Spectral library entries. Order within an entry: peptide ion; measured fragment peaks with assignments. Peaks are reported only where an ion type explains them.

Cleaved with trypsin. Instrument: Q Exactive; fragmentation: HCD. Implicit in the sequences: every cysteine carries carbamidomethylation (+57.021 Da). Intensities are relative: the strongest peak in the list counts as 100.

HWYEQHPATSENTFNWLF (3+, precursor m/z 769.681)
110.0714  36 imm(H)
120.0807  49 imm(F)
136.0754  8 imm(Y)
159.0914  100 imm(W)
166.0858  7 y1
262.1182  6 int(FN)
272.1755  6 int(WL-CO)
273.1342  5 int(NW-CO)
279.1702  9 y2
296.1502  12 a2
300.1699  5 int(WL)
301.1278  3 int(NW)
324.1453  22 b2
487.2093  3 b3
683.7947  4 b11 2+
684.2977  5 b11 2+ M+1
740.8127  10 b12 2+
744.3083  7 b5
782.3332  15 b13-H2O 2+
782.8308  16 b13-NH3 2+
791.3404  10 b13 2+
791.8389  11 b13 2+ M+1
864.8646  3 b14 2+
881.3677  12 b6
913.3734  3 b15-NH3 2+
921.8952  7 b15 2+
922.3902  10 b15 2+ M+1
Posterior probability: 99%

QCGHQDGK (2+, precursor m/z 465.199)
101.0715  18 a1
110.0716  43 imm(H)
129.1024  74 y1-H2O
130.0863  28 y1-NH3
147.1128  28 y1
167.0928  18 int(GH-CO)
186.1237  26 y2-H2O
187.1080  13 y2-NH3
195.0879  21 int(GH)
204.1344  100 y2
271.0862  15 b2-H2O
319.1614  16 y3
323.1478  9 int(GHQ)
354.6295  14 b6-H2O 2+
355.1256  7 b6-NH3 2+
381.1523  7 int(HQD)
429.2091  12 y4-H2O
430.1943  24 y4-NH3
456.1924  32 parent-H2O 2+
483.1769  11 b4
584.2783  7 y5
593.2268  8 b5-H2O
594.2076  17 b5-NH3
641.2997  17 y6
708.2526  17 b6-H2O
709.2397  30 b6-NH3
Posterior probability: 99%

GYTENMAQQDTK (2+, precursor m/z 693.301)
129.1016  30 y1-H2O
130.0854  15 y1-NH3
136.0749  72 imm(Y)
147.1120  18 y1
193.0961  100 a2
203.1012  24 int(TE-CO)
213.0863  9 int(TE-H2O)
221.0915  33 b2
231.0961  26 int(TE)
244.0918  12 int(EN)
248.1585  38 y2
304.1268  18 b3-H2O
322.1379  19 b3
345.1381  19 int(TEN)
363.1840  13 y3
473.2318  8 y4-H2O
474.2147  12 y4-NH3
491.2428  10 y4
601.2893  10 y5-H2O
602.2739  17 y5-NH3
619.3052  13 y5
690.3373  42 y6
821.3715  19 y7
935.4195  27 y8
1064.4617  11 y9
Posterior probability: 99%

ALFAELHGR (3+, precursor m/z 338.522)
102.0548  3 imm(E)
110.0711  16 imm(H)
120.0805  100 imm(F)
157.1329  56 a2
158.0919  2 y1-NH3
173.0913  6 int(AE-CO)
175.1182  11 y1
185.1026  11 y3 2+
185.1272  10 b2
191.1171  30 int(FA-CO)
195.0870  2 int(HG)
201.0863  6 int(AE)
219.1117  17 int(FA)
232.1393  17 y2
241.6444  8 y4 2+
251.1502  4 int(LH)
297.1601  11 y5-H2O 2+
306.1656  4 y5 2+
341.6837  12 y6 2+
348.1543  4 int(FAE)
352.1700  3 y3-NH3
369.1976  19 y3
380.1909  3 int(ELH)
415.2178  5 y7 2+
482.2809  19 y4
593.3113  3 y5-H2O
594.2988  2 y5-NH3
611.3229  22 y5
682.3601  17 y6
Posterior probability: 99%

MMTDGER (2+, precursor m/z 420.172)
102.0549  8 imm(E)
104.0528  84 imm(M)
112.0868  11 imm(R-NH3)
158.0917  19 y1-NH3
175.1184  86 y1
235.0924  51 a2
263.0881  10 b2
304.1591  8 y2
361.1816  76 y3
459.1813  10 y4-NH3
476.2068  35 y4
559.2432  7 y5-H2O
560.2316  9 y5-NH3
577.2551  100 y5
690.2800  14 y6-H2O
708.2937  26 y6
Posterior probability: 99%

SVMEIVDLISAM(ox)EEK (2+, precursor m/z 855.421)
104.0530  38 imm(M)
129.1020  14 y1-H2O
147.1123  11 y1
159.1124  60 a2
187.1072  67 b2
233.0946  19 int(ME-CO)
258.1440  10 y2-H2O
261.0899  100 int(ME)
276.1571  10 y2
318.1489  28 b3
328.1877  9 int(IVD)
374.1736  31 int(MEI)
387.1877  11 y3-H2O
419.1945  11 a4
429.1801  24 b4-H2O
447.1898  47 b4
488.2352  10 y4-CH4SO
542.2597  11 b5-H2O
552.2303  12 y4
560.2735  14 b5
623.2643  15 y5
646.3021  30 y6-CH4SO
710.3001  40 y6
759.3885  14 y7-CH4SO
823.3809  23 y7
987.4967  15 y9-CH4SO
1051.4915  21 y9
1086.5658  14 y10-CH4SO
1150.5654  20 y10
Posterior probability: 99%